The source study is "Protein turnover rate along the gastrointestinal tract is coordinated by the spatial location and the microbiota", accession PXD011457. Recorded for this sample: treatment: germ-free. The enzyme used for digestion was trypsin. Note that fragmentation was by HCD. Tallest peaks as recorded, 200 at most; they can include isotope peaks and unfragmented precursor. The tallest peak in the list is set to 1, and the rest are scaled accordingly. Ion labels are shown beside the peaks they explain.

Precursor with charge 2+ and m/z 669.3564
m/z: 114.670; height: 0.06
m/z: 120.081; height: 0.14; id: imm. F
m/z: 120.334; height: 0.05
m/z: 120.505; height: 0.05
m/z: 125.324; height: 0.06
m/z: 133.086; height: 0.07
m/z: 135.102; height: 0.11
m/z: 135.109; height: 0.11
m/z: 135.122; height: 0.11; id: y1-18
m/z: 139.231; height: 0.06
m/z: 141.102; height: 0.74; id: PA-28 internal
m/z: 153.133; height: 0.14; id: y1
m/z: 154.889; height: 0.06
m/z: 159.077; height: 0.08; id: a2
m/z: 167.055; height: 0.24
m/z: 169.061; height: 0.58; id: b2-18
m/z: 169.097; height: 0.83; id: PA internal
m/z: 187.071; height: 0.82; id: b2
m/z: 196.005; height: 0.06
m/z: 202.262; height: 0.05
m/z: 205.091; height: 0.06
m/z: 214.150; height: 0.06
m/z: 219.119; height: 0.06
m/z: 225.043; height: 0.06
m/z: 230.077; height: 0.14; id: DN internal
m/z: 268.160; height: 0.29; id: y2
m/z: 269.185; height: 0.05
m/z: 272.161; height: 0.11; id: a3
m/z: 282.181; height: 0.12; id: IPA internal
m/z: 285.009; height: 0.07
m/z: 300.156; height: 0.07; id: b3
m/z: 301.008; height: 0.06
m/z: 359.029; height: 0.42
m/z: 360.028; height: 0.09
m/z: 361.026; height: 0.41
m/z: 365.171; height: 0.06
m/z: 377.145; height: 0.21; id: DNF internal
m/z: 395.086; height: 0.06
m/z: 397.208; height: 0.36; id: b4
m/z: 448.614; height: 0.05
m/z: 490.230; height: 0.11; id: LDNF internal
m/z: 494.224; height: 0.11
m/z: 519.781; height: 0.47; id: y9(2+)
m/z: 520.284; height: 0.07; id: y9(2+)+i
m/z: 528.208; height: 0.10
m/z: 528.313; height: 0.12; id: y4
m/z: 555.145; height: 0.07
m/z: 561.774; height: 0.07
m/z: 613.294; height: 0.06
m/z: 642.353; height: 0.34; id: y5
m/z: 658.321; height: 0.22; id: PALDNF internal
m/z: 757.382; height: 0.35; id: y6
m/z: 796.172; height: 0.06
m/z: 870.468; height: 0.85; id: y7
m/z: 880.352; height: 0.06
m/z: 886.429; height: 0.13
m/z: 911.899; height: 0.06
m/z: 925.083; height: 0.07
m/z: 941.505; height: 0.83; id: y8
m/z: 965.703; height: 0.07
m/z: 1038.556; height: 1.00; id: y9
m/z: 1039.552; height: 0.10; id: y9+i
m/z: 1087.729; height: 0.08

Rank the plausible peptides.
{"EGIPALDNFLDK(+6.02)": "99%"}

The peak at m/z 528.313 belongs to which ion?
mz=528.313; ion=y4; description=the last 4 residues (FLDK), charge 1+

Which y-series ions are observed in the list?
y1, y2, y4, y5, y6, y7, y8 and y9.

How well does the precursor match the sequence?
That is an error of +0.9 ppm, since the calculated m/z is 669.3558.

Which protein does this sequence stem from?
Elongation factor 2 (Eef2, P58252), residues 846 to 857.